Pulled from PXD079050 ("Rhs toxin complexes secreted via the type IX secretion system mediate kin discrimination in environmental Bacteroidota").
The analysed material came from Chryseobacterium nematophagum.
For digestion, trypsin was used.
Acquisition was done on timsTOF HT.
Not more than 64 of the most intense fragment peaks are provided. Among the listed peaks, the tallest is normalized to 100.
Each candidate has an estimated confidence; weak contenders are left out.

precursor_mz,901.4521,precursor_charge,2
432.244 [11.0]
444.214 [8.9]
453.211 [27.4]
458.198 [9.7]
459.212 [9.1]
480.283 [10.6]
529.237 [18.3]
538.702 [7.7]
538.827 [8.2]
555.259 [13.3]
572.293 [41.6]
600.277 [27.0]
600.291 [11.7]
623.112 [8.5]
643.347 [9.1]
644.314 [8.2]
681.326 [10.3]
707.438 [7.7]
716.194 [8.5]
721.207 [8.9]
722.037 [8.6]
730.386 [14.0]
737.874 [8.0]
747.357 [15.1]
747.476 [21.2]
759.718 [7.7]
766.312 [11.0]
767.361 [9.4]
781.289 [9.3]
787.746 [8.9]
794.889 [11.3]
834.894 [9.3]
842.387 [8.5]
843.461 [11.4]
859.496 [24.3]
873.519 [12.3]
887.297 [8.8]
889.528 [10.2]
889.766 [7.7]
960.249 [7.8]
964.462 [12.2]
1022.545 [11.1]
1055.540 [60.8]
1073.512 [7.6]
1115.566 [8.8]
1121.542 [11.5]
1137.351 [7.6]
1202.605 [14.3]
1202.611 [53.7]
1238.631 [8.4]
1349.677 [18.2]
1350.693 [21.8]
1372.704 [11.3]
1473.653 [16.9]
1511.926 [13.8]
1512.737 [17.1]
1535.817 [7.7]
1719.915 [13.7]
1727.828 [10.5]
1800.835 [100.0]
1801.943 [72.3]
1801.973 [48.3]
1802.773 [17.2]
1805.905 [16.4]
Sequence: AAFYFFPDISYYIGK (99%)
Molecular formula: C92H120N16O22; Bond coverage: 8 of 14
Ion assignments: y4 at 480.283, y5 at 643.347, y6 at 730.386, y7 at 843.461, y9 at 1055.540, y10 at 1202.611, y11 at 1349.677, y12 at 1512.737, b4 at 453.211, b5 at 600.277, b6 at 747.357, YFFP internal at 555.259